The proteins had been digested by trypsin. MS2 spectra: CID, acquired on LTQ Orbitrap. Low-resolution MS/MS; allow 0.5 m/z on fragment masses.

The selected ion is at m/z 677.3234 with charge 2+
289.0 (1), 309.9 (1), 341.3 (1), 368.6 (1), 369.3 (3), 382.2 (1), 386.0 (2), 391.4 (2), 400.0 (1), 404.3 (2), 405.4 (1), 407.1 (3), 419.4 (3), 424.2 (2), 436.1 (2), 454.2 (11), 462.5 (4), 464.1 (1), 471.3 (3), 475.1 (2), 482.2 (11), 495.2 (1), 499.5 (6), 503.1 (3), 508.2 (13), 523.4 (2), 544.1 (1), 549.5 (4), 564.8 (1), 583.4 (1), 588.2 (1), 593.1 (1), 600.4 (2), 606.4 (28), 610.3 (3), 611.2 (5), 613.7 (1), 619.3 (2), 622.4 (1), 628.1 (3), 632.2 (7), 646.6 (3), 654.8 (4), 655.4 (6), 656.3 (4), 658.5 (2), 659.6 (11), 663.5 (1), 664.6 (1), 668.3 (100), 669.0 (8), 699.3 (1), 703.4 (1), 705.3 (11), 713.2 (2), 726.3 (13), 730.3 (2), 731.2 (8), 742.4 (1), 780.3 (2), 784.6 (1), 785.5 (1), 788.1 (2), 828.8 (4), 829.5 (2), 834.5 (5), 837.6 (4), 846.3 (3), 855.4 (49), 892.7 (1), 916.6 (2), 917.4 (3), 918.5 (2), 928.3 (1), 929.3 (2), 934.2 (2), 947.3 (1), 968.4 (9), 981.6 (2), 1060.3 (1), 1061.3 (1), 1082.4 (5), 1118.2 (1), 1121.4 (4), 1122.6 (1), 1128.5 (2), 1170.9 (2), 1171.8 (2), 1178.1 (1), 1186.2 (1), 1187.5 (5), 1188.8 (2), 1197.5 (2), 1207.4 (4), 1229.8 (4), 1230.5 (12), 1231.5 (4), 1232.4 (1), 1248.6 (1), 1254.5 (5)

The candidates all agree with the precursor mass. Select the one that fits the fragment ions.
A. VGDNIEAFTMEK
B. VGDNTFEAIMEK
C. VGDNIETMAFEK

A
Matched b and y ions by option: 16 for A, 10 for B and 10 for C.

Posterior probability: 0.99
Ions assigned:
y3: 407.1
y4: 508.2
y5: 655.4
y6: 726.3
y7: 855.4
y8: 968.4
y10: 1197.5
y11: 1254.5
b8: 846.3
b11: 1207.4
b5-NH3: 482.2
b6-H2O: 610.3
b6-NH3: 611.2
a5: 471.3
precursor-H2O(2+): 668.3